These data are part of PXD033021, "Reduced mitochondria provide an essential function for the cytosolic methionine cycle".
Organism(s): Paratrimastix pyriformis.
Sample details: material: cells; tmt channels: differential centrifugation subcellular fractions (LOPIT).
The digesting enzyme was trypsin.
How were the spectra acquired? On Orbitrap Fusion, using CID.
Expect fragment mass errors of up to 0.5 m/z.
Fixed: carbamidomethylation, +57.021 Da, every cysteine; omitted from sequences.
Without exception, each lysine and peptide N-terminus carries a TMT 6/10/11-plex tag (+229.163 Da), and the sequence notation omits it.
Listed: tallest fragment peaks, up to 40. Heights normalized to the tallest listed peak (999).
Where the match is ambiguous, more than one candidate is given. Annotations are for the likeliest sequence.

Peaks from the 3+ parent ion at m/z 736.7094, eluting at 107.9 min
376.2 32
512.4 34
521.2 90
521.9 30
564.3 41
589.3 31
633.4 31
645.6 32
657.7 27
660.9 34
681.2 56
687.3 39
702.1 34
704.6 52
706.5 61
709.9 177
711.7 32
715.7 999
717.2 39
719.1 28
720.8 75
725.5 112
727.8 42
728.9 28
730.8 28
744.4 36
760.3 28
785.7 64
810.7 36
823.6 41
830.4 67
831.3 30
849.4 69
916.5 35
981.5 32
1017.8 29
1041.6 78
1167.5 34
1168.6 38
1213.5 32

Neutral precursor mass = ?
(m/z − 1.00728) × 3 = 2207.106 Da.

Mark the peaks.
ion	m/z
y4	564.3
y6 +HE	830.4
y8 +PN	1041.6
y8 2+	521.2
y15 2+	916.5
b3 +M(+15.99)PD	589.3
b5 +LF	849.4
b8 +FGN	1167.5

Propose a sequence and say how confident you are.
M(+15.99)PDLFFGNPNHEYIIR
Estimated confidence: 0.99
Could also be: n/a

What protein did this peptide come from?
Radial spoke head protein 9 homolog (PAPYR_6266, A0ABQ8UFW8), residues 94 to 109.

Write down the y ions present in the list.
y4, y6, y8 and y15.